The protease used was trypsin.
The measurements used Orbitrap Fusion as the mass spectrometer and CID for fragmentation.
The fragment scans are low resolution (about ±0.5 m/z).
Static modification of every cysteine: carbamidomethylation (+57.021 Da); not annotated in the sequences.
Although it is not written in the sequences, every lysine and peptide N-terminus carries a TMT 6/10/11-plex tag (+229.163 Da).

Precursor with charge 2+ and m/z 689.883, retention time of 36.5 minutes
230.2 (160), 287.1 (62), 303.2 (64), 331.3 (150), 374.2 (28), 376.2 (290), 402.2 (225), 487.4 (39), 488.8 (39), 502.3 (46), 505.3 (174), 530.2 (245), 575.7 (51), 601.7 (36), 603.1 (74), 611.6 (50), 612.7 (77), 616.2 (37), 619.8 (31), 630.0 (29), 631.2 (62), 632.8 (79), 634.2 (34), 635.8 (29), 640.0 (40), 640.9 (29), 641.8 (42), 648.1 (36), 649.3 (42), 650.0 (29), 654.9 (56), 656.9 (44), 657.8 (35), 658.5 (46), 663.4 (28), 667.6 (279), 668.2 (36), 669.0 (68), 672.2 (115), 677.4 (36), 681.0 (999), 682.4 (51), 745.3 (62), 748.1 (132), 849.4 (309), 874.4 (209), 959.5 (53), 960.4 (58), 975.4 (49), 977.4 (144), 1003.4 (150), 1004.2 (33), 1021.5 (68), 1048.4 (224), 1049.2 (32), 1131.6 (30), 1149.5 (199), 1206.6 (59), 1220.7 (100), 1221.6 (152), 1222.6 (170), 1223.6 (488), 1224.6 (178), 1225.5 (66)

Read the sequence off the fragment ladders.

The precursor sits at m/z 689.883 with charge 2+, so the neutral mass is 1377.751 Da.

Reading the y ions from the C-terminus, with water plus a proton (19.018) as the start:
y1 376.2: +357.2 = K(+229.16)
y2 505.3: +129.1 = E
y3 634.2: +128.9 = E
y5 849.4: +215.2 = tentatively N + T, or Q + S, order unknown
y6 977.4: +128.0 = Q
y7 1048.4: +71.0 = A
Remainder from the last y ion to MH+: 330.4 = T with the terminal +229.16

b series, N-terminal residue first, counted from a proton (1.007):
b1 331.3: +330.3 = T with the terminal +229.16
b2 402.2: +70.9 = A
b3 530.2: +128.0 = Q
b4 631.2: +101.0 = T
b5 745.3: +114.1 = N
b6 874.4: +129.1 = E
b7 1003.4: +129.0 = E
From: last b ion; to: whole peptide (MH+ - H2O); difference: 357.3 = K(+229.16)

The peptide matched here is TAQTNEEK; its mass is calculated as 1377.751 Da.

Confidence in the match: 99%
Peak identities:
- a1, 303.2
- b1, 331.3
- a2, 374.2
- y1, 376.2
- b2, 402.2
- a3, 502.3
- y2, 505.3
- b3, 530.2
- y3-H2O, 616.2
- b4, 631.2
- y3, 634.2
- precursor-H2O²⁺, 681.0
- b5, 745.3
- y5, 849.4
- b6, 874.4
- y6-H2O, 959.5
- y6-NH3, 960.4
- y6, 977.4
- b7, 1003.4
- y7, 1048.4